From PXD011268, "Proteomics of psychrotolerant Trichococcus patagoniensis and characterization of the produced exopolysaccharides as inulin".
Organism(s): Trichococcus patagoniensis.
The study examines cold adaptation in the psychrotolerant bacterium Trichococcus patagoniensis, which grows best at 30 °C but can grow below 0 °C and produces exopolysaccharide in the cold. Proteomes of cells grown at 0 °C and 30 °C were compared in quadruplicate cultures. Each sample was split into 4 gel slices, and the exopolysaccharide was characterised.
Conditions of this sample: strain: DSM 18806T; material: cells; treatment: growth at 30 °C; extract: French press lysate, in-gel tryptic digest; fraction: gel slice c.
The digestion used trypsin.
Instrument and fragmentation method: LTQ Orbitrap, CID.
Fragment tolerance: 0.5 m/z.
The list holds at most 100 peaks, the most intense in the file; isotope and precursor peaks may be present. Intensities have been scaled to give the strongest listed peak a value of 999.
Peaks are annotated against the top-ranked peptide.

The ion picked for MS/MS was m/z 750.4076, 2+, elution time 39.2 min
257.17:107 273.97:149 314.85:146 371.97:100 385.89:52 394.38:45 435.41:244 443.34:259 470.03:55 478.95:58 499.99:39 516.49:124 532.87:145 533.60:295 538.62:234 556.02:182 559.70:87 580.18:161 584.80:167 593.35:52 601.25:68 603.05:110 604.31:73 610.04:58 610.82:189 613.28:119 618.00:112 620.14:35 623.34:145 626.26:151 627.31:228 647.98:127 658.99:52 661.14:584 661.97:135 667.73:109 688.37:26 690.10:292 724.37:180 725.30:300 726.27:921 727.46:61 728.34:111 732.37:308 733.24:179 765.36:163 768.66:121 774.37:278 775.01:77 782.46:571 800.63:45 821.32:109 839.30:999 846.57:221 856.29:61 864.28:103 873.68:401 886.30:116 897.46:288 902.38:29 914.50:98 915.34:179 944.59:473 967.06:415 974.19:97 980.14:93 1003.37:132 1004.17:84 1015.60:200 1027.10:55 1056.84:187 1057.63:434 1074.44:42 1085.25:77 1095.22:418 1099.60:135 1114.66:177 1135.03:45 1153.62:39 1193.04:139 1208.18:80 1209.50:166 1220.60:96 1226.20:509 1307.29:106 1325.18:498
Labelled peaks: y_2+ (273.97); y_5+ (661.14); y_6+ (774.37); y_7+ (873.68); y_8+ (944.59); y_9+ (1057.63); y_10++ (593.35); b_3+ (314.85); b_4+ (443.34); b_5+ (556.02); b_6+ (627.31); b_7+ (726.27); b_8+ (839.30); y_2-NH3+ (257.17); y_7-NH3+ (856.29); b_6-NH3+ (610.04); b_8-H2O+ (821.32); b_11-NH3+ (1209.50); y_5+ isotope (661.97); b_7+ isotope (727.46)
Shortlist:
#1 DAQQLAVIQQMVR (prob. 0.99)
PTMs: none
Molecular formula: C63H110N20O20S
Share of listed intensity explained: 36%
Backbone bonds with an ion: 7 of 12
Neutral mass: 1498.801 Da
Stretches of unproven order: D1-Q3, Q9-M11, V12-R13